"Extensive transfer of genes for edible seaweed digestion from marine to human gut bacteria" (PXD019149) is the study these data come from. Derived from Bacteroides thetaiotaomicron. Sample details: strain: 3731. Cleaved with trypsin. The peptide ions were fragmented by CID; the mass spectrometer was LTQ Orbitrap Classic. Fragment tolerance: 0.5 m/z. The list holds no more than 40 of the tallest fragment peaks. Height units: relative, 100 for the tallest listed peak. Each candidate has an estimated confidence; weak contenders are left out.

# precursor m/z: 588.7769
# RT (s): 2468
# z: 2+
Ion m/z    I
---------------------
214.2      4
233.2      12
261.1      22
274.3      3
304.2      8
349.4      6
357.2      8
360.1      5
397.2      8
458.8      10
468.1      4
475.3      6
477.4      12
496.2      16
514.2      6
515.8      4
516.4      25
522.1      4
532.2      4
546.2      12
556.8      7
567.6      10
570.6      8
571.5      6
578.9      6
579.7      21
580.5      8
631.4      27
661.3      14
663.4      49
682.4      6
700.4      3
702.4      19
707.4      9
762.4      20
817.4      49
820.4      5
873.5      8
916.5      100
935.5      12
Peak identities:
  233.2 a2
  261.1 b2
  304.2 y2
  458.8 y8++
  475.3 b4
  516.4 y4
  532.2 y9++
  579.7 parent-H2O++
  631.4 y5
  661.3 b6
  702.4 y6
  817.4 y7
  873.5 b8
  916.5 y8
First choice: IFVDADPDER, probability 99%
Molecular formula: C51H77N13O19; Calculated monoisotopic mass: 1175.5459 Da; Matched intensity: 57%; Bond coverage: 7 of 9; Protein match: Uridine kinase (udk_1, A0A0N7IAF1); Residues whose order the peaks leave open: P7-D8, E9-R10